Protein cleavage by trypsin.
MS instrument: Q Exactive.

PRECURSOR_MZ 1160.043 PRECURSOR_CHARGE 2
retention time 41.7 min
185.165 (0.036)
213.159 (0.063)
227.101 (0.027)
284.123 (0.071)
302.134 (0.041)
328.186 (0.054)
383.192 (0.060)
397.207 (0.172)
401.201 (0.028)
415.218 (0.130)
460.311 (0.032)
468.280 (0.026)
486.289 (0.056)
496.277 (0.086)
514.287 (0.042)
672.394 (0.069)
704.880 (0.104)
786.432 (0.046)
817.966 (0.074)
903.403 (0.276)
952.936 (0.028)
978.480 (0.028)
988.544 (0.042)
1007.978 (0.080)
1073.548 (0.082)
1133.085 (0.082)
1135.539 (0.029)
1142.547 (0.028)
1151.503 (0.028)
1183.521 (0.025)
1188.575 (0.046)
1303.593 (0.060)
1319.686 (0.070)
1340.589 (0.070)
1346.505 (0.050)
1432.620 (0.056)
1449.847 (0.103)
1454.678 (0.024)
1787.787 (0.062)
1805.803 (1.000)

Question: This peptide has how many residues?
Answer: 21 residues long.

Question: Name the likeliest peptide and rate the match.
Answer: IVDSVPEFEDDGTENPDSILK, 99%

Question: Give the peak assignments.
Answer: a2 = 185.17 | b2 = 213.16 | internal-PE = 227.10 | internal-VDS-H2O = 284.12 | internal-VDS = 302.13 | b3 = 328.19 | b4-H2O = 397.21 | internal-VDSV = 401.20 | b4 = 415.22 | y4 = 460.31 | a5 = 486.29 | b5-H2O = 496.28 | b5 = 514.29 | y6 = 672.39 | y7 = 786.43 | y16++ = 903.40 | y17++ = 952.94 | y10 = 1073.55 | y11 = 1188.58 | y13 = 1432.62 | y16-H2O = 1787.79 | y16 = 1805.80

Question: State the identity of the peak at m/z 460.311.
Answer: m/z 460.311 is identified as y4, representing the last 4 residues (SILK), charge 1+.

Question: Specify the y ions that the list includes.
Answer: y4, y6, y7, y10, y11, y13, y16 and y17.